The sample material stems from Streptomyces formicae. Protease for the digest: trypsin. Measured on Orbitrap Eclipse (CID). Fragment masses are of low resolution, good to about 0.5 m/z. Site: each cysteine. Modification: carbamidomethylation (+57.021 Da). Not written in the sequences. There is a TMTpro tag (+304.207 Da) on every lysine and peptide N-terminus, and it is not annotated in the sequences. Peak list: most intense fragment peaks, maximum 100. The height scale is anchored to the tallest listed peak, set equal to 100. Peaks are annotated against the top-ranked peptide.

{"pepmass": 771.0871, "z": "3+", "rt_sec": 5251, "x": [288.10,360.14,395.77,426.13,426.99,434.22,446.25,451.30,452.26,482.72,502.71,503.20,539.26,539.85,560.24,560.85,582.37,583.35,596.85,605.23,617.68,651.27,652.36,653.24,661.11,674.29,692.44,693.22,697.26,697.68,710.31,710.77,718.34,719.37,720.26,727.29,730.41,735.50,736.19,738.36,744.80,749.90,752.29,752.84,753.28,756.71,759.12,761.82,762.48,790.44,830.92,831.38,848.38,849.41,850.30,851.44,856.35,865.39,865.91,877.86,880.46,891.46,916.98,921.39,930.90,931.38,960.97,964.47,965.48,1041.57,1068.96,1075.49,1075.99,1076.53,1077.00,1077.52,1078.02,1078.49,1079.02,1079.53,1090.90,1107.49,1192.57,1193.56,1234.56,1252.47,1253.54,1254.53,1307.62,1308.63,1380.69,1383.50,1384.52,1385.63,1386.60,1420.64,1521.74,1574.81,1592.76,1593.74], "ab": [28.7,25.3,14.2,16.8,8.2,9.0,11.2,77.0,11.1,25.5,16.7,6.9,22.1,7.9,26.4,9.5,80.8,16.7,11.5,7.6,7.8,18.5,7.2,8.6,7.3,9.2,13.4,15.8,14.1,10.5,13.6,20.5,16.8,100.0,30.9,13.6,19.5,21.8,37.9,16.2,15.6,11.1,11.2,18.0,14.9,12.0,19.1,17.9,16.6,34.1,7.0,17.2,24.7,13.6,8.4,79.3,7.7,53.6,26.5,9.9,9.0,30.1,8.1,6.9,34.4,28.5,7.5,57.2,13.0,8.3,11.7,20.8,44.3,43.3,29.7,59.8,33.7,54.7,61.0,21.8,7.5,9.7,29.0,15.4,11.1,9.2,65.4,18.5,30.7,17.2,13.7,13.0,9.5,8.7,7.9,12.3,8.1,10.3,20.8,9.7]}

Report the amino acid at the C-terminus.
The residue is lysine (K).

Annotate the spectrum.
[(360.14, "y3(2+)"), (395.77, "y4(2+)"), (434.22, "y1-NH3"), (446.25, "y5(2+)"), (451.30, "y1"), (452.26, "y1+i"), (502.71, "y6(2+)"), (539.26, "b8(2+)"), (560.24, "y7(2+)"), (582.37, "y2"), (583.35, "y2+i"), (596.85, "b9(2+)"), (617.68, "y8(2+)"), (651.27, "b4"), (652.36, "b4+i"), (674.29, "y9(2+)"), (710.31, "a5"), (710.77, "b11(2+)"), (719.37, "y3"), (720.26, "y3+i"), (738.36, "b5"), (761.82, "b12(2+)"), (790.44, "y4"), (831.38, "y12(2+)"), (851.44, "b6"), (856.35, "b14-H2O(2+)"), (865.39, "b14(2+)"), (891.46, "y5"), (930.90, "b15(2+)"), (960.97, "y15(2+)"), (964.47, "b7"), (965.48, "b7+i"), (1077.52, "b8"), (1192.57, "b9"), (1193.56, "b9+i"), (1234.56, "y8"), (1307.62, "b10"), (1308.63, "b10+i"), (1420.64, "b11"), (1521.74, "b12"), (1574.81, "b13-H2O"), (1592.76, "b13"), (1593.74, "b13+i")]

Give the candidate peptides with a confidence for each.
SGSDSLLIDDLTAHMK (confidence 0.99)

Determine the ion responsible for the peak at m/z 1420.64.
Peak m/z 1420.64 -> b11: the first 11 residues (SGSDSLLIDDL), charge 1+.

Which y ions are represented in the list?
y1, y2, y3, y4, y5, y6, y7, y8, y9, y12 and y15.

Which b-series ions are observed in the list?
b4, b5, b6, b7, b8, b9, b10, b11, b12, b13, b14 and b15.